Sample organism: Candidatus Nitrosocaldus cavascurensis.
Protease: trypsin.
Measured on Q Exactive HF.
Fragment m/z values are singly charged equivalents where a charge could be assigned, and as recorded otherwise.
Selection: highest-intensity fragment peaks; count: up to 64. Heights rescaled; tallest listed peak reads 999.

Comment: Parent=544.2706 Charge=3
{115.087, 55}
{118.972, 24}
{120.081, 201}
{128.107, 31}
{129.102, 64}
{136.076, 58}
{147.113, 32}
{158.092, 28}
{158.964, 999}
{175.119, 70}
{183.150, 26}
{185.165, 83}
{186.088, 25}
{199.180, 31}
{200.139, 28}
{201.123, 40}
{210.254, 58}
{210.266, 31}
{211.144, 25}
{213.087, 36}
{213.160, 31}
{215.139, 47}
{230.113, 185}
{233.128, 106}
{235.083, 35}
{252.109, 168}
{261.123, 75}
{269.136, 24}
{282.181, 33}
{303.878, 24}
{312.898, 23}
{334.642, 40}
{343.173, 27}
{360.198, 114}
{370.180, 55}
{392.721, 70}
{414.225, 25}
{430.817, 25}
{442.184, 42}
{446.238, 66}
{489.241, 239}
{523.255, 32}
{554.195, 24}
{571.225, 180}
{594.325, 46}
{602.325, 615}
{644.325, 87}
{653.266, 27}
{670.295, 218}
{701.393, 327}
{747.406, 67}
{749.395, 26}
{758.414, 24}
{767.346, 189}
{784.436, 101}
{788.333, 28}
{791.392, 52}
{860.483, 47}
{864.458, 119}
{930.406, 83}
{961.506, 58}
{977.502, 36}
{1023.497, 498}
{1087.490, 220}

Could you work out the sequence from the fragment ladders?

Precursor m/z 544.2706, charge 3+, neutral mass 1629.790 Da.

y ladder as read from the C-terminus, with water plus a proton (19.018) as the base:
y1 175.119: +156.101 = R
y3 360.198: +185.079 = a gap, perhaps A + N, or G + Q
y4 489.241: +129.043 = E
y5 602.325: +113.084 = L/I
y6 701.393: +99.068 = V
y7 864.458: +163.065 = Y
y8 961.506: +97.048 = P
MH+ exceeds the last y ion by 669.29, corresponding to an open gap

The b-ion series, read from the N-terminus, with a start of 1.007 (one proton):
b2 252.109: +251.102 = a gap, perhaps H + N
b3 442.184: +190.075 = W(+3.99)
b4 571.225: +129.041 = E
b5 670.295: +99.070 = V
b6 767.346: +97.051 = P
b7 930.406: +163.060 = Y

Sequence with mass gaps: [251.102]W(kyn)EVPYVLE[185.079]R. Any L could be I.

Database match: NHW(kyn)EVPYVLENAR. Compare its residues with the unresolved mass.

Gap 251.102 -> NH (251.102)
Gap 185.079 -> NA (185.080)
Whole peptide: calculated 1629.790 Da, measured 1629.790.

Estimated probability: 0.90
Fragment ions:
y1	175.12
y3	360.20
y4	489.24
y5	602.33
y6	701.39
y7	864.46
y8	961.51
b2	252.11
b3	442.18
b4	571.23
b5	670.30
b6	767.35
b7	930.41
y1-NH3	158.09
y3-NH3	343.17
b2-NH3	235.08
b4-NH3	554.20
b5-NH3	653.27
int(VL-CO)	185.17
int(NA)	186.09
int(VL)	213.16
int(PY-CO)	233.13
int(PY)	261.12
imm Y	136.08